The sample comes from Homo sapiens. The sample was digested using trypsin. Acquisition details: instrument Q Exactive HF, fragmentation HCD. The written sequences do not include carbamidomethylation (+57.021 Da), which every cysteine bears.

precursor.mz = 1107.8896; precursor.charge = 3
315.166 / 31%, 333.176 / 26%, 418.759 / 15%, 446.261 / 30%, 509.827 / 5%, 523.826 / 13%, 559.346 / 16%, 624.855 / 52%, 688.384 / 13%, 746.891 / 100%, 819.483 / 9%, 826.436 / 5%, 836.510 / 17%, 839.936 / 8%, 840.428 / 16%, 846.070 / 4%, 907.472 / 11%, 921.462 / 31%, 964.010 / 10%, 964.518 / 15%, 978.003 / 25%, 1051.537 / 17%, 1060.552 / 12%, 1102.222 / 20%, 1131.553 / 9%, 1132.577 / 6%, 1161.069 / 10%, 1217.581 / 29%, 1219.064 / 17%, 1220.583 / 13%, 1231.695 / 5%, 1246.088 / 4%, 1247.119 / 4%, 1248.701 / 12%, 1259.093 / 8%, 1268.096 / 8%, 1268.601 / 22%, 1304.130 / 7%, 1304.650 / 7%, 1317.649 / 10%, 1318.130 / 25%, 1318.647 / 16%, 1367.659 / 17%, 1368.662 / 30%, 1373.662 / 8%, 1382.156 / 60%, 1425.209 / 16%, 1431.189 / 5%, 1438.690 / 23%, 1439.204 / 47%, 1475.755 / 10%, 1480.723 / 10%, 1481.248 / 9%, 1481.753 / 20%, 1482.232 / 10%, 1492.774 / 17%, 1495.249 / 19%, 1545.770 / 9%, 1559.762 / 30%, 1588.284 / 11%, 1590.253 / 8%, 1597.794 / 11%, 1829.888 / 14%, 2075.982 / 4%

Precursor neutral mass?
3320.647 Da = 3 × (m/z − 1.00728).

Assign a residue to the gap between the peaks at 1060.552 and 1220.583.
The gap comes to 160.031. The residue that fits is cysteine (C) with carbamidomethylation, residue mass 160.031.

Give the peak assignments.
333.176 [y3]; 446.261 [y4]; 559.346 [y5]; 688.384 [y6]; 1060.552 [y10]; 1220.583 [y11]; 1367.659 [y12]; 1480.723 [y13]; 1829.888 [y15]; 836.510 [b7]; 418.759 [b7^2+]; 523.826 [b9^2+]; 1248.701 [b11]; 624.855 [b11^2+]; 1492.774 [b13]; 746.891 [b13^2+]; 839.936 [b14^2+]; 921.462 [b15^2+]; 978.003 [b16^2+]; 1051.537 [b17^2+]; 1131.553 [b18^2+]; 1217.581 [b20^2+]; 1268.096 [b21^2+]; 1382.156 [b23^2+]; 1438.690 [b24^2+]; 1495.249 [b25^2+]; 1559.762 [b26^2+]; 1588.284 [b27^2+]; 315.166 [y3-18]; 819.483 [b7-17]; 1475.755 [b13-17]; 1259.093 [b21-18^2+]; 1268.601 [b21^2+ isotope]; 1439.204 [b24^2+ isotope]

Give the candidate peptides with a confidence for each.
RRPVVVEPISDEDWYLFCGDTVEILEGK (confident, 99%)

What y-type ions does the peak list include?
y3, y4, y5, y6, y10, y11, y12, y13 and y15.